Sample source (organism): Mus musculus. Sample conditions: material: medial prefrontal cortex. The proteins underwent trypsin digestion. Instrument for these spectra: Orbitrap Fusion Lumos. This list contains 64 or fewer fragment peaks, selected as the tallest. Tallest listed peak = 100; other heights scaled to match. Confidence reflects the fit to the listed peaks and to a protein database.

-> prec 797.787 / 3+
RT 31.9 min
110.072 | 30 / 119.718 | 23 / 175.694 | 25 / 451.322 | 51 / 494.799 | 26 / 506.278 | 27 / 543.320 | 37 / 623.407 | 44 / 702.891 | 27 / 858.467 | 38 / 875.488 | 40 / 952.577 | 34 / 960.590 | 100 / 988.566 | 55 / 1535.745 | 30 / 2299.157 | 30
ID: [TMTpro]-EREVGIPPEQSLETAK[TMTpro] (confidence 90%)
Modifications: a TMTpro tag on the N-terminus and a TMTpro tag on K16; Chemical formula: C92[13C]14H177N23[15N]4O34; Monoisotopic mass: 2390.3302 Da; Explained intensity: 69%; From protein: Actin-related protein 3B (Actr3b, Q641P0); Position in protein: 210-225; Protein's organism: Mus musculus; Observed mass: 2390.339 Da
Fragment assignments:
110.072 | 30 "n/a" / 119.718 | 23 "n/a" / 175.694 | 25 "n/a" / 451.322 | 51 "y1+" / 494.799 | 26 "b6++" / 506.278 | 27 "n/a" / 543.320 | 37 "b7++" / 623.407 | 44 "y3+" / 702.891 | 27 "n/a" / 858.467 | 38 "b5-NH3+" / 875.488 | 40 "b5+" / 952.577 | 34 "y6+" / 960.590 | 100 "a6+" / 988.566 | 55 "b6+" / 1535.745 | 30 "n/a" / 2299.157 | 30 "n/a"